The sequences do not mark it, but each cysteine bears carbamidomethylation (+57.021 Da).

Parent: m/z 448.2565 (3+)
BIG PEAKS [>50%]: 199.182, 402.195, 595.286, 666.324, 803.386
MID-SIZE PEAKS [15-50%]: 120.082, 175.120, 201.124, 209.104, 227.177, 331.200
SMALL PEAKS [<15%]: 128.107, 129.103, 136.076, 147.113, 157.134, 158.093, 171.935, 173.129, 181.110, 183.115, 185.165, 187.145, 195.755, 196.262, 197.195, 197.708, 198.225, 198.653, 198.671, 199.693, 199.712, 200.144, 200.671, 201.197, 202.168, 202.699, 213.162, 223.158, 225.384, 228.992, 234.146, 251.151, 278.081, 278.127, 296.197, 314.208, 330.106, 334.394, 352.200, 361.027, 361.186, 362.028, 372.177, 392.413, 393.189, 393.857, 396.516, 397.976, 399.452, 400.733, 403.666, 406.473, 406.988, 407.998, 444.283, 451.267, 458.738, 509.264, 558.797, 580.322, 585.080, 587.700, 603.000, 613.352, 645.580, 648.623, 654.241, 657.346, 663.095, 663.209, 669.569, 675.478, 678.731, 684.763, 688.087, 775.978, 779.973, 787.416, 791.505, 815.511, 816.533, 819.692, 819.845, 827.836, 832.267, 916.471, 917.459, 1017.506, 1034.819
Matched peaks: 175.120 = y1 +R | 361.186 = y3 +GE | 595.286 = y5 +SF | 666.324 = y6 +A | 803.386 = y7 +H | 402.195 = y7++ | 916.471 = y8 +I | 458.738 = y8++ | 1017.506 = y9 +T | 509.264 = y9++ | 558.797 = y10++ +V | 227.177 = b2 +LI | 158.093 = y1-NH3 | 393.189 = y7-H2O++ | 199.182 = a2 | 173.129 = internal-VT-CO | 181.110 = internal-HA-CO | 183.115 = internal-VT-H2O | 185.165 = internal-IV-CO | 201.124 = internal-VT | 209.104 = internal-HA | 213.162 = internal-IV | 223.158 = internal-IH-CO | 251.151 = internal-IH | 296.197 = internal-IVT-H2O | 314.208 = internal-IVT | 352.200 = internal-TIH | 451.267 = internal-VTIH | 120.082 = Imm-F
First choice: LIVTIHASFGER - near certain
Chemical formula: C61H99N17O17 | Precursor error: +5.3 ppm | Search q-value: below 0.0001 | Measured neutral mass: 1341.748 Da | Residues whose order the peaks leave open: S8-F9, G10-E11

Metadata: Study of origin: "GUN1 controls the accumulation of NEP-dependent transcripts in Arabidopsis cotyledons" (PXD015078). Organism(s): Arabidopsis thaliana. Sample conditions: strain: Col-0; genotype: wild type; material: seedlings (cotyledons); treatment: lincomycin; time: 6 days after sowing; extract: soluble protein fraction. Digestion was done with trypsin. Analysis was carried out on Q Exactive.